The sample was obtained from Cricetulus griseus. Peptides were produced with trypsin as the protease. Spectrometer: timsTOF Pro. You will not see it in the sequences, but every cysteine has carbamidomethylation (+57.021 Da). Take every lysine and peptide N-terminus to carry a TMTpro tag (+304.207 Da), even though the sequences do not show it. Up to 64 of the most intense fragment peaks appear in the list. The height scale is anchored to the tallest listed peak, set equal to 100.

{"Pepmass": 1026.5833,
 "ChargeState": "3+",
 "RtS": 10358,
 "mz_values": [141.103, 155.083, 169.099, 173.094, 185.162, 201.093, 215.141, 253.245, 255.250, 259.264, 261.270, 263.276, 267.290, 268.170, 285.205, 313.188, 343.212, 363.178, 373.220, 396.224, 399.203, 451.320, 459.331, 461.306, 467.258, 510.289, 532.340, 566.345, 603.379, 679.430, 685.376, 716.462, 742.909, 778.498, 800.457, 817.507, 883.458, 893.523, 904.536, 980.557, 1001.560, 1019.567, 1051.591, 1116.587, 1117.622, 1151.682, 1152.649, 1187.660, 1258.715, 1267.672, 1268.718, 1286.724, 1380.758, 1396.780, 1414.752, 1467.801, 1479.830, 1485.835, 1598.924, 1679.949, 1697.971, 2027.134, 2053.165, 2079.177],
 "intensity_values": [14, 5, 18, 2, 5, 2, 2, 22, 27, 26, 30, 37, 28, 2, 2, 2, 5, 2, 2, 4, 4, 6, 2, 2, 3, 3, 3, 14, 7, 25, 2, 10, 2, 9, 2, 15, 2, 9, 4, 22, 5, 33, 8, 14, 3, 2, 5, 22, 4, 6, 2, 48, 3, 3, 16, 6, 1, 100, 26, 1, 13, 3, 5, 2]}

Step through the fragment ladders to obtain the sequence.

Precursor m/z 1026.5833, charge 3+, neutral mass 3076.728 Da.

y ladder, read from the C-terminal end, beginning with water plus a proton (19.018):
y1 451.320: +432.302 = K(+304.21)
y2 566.345: +115.025 = D
y3 679.430: +113.085 = L/I
y4 778.498: +99.068 = V
y5 893.523: +115.025 = D
y6 980.557: +87.034 = S
y7 1051.591: +71.034 = A
y8 1152.649: +101.058 = T
y9 1267.672: +115.023 = D
y10 1380.758: +113.086 = L/I
y11 1479.830: +99.072 = V
The gap from the last y ion to the whole peptide (MH+) is 1597.91, which corresponds to an unread stretch

The b ladder begins at 1.007 (a proton) and is read from the N-terminus:
b? 461.306: +460.299 = a gap that could be R, or G + V, after taking off the terminal +304.21
b? 532.340: +71.034 = A
b? 603.379: +71.039 = A
b? 716.462: +113.083 = L/I
b? 817.507: +101.045 = T
b? 904.536: +87.029 = S
b? 1019.567: +115.031 = D
b? 1187.660: +168.093 = a gap that could be A + P
b? 1286.724: +99.064 = V
b? 1485.835: +199.111 = a gap that could be A + Q
b? 1598.924: +113.089 = L/I
b? 2027.134: +428.210 = an unread stretch

That gives <460.299>AALTSD<168.093>V<199.111>LVLDTASDVLDK; these steps do not settle the rest. L = Leu or Ile.

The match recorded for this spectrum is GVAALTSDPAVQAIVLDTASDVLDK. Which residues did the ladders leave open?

460.299 Da is (+304.21)-GV, whose residues add up to 460.297.
168.093 Da is PA, whose residues add up to 168.090.
199.111 Da is QA, whose residues add up to 199.096.
The peptide's calculated mass is 3076.715 Da.

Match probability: 99%
Peaks accounted for:
  451.320 y1
  566.345 y2
  679.430 y3
  778.498 y4
  893.523 y5
  980.557 y6
  1051.591 y7
  1152.649 y8
  1267.672 y9
  1380.758 y10
  1479.830 y11
  461.306 b2
  532.340 b3
  603.379 b4
  716.462 b5
  817.507 b6
  904.536 b7
  1019.567 b8
  1187.660 b10
  1286.724 b11
  1485.835 b13
  1598.924 b14
  1697.971 b15
  2027.134 b18
  1001.560 b8-H2O
  1268.718 b11-H2O
  1396.780 b12-H2O
  1467.801 b13-H2O
  1679.949 b15-H2O
  215.141 int(LT)
  313.188 int(QAI)
  396.224 int(PAVQ)
  467.258 int(PAVQA)